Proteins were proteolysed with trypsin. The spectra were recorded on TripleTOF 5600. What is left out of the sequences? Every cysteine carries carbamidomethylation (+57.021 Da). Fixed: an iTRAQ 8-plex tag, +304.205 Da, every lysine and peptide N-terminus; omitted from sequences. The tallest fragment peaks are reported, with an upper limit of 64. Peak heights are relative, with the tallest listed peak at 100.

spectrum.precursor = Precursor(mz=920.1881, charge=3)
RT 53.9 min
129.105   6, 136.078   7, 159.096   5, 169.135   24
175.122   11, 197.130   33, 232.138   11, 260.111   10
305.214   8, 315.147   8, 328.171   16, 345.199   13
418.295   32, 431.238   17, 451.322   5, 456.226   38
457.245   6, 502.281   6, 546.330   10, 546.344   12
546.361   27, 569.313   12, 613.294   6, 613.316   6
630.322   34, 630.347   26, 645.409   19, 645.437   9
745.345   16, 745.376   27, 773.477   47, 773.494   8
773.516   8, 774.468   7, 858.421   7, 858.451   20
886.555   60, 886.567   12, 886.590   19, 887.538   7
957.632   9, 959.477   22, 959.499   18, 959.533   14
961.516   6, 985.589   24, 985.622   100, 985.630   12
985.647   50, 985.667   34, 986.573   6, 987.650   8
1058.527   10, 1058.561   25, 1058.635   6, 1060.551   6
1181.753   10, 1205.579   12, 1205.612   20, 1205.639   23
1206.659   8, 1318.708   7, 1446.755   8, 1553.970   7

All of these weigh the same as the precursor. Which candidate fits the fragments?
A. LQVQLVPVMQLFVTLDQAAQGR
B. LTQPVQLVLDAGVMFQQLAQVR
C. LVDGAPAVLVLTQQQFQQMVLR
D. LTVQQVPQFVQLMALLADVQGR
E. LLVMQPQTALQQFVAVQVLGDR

Answer: A
The number of matched b and y ions is 19 for A, 2 for B, 2 for C, 3 for D and 2 for E.

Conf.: 99%
Fragment matches: 175.122 -> y(1), 232.138 -> y(2), 305.214 -> tag ion, 328.171 -> int. PVM, 418.295 -> b(1), 431.238 -> y(4), 456.226 -> int. PVMQ, 502.281 -> y(5), 546.361 -> b(2), 569.313 -> int. PVMQL, 613.294 -> y(6)-NH3, 630.322 -> y(6), 745.345 -> y(7), 773.477 -> b(4), 858.451 -> y(8), 886.567 -> b(5), 959.499 -> y(9), 985.630 -> b(6), 1058.561 -> y(10), 1181.753 -> b(8), 1205.639 -> y(11), 1318.708 -> y(12), 1446.755 -> y(13), 1553.970 -> b(11)